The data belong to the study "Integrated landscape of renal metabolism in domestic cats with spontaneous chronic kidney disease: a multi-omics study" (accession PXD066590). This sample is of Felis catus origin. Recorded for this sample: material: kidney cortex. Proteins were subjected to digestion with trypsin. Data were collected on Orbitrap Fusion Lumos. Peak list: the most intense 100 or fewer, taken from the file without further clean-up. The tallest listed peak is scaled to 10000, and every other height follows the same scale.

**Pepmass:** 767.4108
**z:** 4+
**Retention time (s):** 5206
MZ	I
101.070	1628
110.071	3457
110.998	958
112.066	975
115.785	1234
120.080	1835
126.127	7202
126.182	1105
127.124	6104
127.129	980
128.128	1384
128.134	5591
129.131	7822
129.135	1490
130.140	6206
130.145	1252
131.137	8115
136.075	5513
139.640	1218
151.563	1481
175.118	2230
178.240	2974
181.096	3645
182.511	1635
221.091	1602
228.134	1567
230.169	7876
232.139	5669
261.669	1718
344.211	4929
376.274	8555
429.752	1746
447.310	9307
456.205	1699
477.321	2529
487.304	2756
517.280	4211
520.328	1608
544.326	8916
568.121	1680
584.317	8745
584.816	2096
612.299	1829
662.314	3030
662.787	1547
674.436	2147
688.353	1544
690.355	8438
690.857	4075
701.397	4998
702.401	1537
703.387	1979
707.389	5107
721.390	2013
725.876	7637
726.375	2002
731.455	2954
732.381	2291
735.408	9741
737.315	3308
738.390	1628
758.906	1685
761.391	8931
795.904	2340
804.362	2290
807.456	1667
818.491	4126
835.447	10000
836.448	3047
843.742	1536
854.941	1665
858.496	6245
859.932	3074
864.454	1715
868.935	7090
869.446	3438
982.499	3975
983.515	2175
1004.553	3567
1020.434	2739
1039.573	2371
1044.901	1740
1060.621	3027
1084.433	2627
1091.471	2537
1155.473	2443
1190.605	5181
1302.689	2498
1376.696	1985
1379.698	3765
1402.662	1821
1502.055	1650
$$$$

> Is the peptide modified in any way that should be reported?
Yes. The peptide carries the following: a TMT 6/10/11-plex tag on the N-terminus and a TMT 6/10/11-plex tag on K25.

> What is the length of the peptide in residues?
Its length is 25 residues.

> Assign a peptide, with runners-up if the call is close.
[+229.1629]-RPDVVENQPDAASQLNVDASGNLAK[+229.1629]
Probability: 0.99
Competing matches: none

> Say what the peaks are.
101.070 [imm(Q)], 126.127 [reporter], 127.124 [reporter], 127.129 [reporter], 128.128 [reporter], 128.134 [reporter], 129.131 [reporter], 129.135 [reporter], 130.140 [reporter], 130.145 [reporter], 131.137 [reporter], 230.169 [tag ion], 376.274 [y1], 447.310 [y2], 584.317 [b8^2+], 584.816 [b8^2+ isotope], 674.436 [y4], 690.355 [b10^2+], 690.857 [b10^2+ isotope], 721.390 [y12-NH3^2+], 725.876 [b11^2+], 726.375 [b11^2+ isotope], 731.455 [y5], 761.391 [b12^2+], 795.904 [b13-H2O^2+], 818.491 [y6], 835.447 [y15-H2O^2+], 859.932 [b14-H2O^2+], 868.935 [b14^2+], 982.499 [b16^2+], 1004.553 [y8], 1039.573 [b7], 1379.698 [b10]

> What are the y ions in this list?
y1, y2, y4, y5, y6 and y8.

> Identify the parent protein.
Hyaluronan mediated motility receptor (HMMR, A0ABI7WVI6), residues 819 to 843.

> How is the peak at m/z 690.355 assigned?
m/z 690.355 is due to b10^2+, that is, the first 10 residues (RPDVVENQPD), charge 2+.